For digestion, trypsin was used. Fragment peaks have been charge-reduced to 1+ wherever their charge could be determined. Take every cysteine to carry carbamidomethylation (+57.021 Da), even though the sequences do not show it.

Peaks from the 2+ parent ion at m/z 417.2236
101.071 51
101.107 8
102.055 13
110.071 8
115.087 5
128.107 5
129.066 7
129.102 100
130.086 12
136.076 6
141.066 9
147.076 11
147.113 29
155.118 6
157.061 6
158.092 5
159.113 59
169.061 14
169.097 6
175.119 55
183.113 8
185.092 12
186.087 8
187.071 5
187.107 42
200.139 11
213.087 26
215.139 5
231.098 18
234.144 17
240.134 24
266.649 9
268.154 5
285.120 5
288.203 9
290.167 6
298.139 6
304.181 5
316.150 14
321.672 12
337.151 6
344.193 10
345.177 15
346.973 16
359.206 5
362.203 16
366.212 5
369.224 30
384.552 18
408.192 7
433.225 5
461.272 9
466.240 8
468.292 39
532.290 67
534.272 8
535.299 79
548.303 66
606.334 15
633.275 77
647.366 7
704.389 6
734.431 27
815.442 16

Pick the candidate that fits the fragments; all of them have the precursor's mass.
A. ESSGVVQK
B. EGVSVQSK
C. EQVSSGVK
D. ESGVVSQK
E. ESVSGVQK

Answer: B (EGVSVQSK).

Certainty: 99%
Peak assignments:
- y1-H2O, 129.10
- y5, 548.30
- immonium Q, 101.07
- y1, 147.11
- y2, 234.14
- y3, 362.20
- y3-NH3, 345.18
- b2-H2O, 169.06
- a1, 102.06
- y1-NH3, 130.09
- y3-H2O, 344.19
- y4, 461.27
- immonium K, 101.11
- y6, 647.37
- y7, 704.39
- b2, 187.07